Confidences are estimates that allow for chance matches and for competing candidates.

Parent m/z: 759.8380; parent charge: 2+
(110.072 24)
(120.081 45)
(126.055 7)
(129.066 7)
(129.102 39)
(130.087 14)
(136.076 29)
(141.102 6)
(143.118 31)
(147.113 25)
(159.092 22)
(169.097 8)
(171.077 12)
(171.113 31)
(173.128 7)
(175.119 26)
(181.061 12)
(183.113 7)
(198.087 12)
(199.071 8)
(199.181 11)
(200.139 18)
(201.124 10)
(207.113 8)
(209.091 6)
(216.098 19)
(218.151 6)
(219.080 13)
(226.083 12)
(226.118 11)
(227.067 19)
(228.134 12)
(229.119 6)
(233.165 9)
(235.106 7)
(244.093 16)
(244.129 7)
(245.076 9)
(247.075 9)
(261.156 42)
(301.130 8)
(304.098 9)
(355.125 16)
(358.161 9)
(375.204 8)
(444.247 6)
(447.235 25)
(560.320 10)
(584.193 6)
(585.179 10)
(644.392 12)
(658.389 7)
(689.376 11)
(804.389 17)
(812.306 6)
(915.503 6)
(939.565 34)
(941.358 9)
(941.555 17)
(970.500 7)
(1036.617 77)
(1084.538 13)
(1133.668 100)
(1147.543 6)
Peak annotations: y1 147.113, y2 261.156, y3 447.235, y4 560.320, y6 804.389, b2 244.093, y1-H2O 129.102, y1-NH3 130.087, y2-NH3 244.129, b2-H2O 226.083, b2-NH3 227.067, b3-NH3 355.125, b5-H2O 584.193, b5-NH3 585.179, b7-H2O 812.306, a2 216.098, int. IDE 358.161, W immonium 159.092
Proposed sequence: QDQDDIDELWNK, probability 0.99
Modified residues: none
Explained intensity: 30%
Cleavages seen: 6 of 11
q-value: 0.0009

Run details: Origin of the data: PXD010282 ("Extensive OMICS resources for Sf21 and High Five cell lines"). Organisms in this study: Spodoptera frugiperda and Trichoplusia ni. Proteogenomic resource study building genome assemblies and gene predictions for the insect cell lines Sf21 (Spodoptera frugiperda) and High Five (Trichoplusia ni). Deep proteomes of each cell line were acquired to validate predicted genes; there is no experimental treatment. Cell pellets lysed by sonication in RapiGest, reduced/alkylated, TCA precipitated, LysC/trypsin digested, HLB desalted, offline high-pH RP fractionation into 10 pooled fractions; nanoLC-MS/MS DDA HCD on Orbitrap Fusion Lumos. Sample details: strain: Sf21; material: cells; extract: tryptic peptides, high pH reversed-phase prefractionated; method: MaxQuant Andromeda peak list, HCD FTMS. The proteins were cleaved with trypsin. Fragment m/z values are singly charged equivalents where a charge could be assigned, and as recorded otherwise.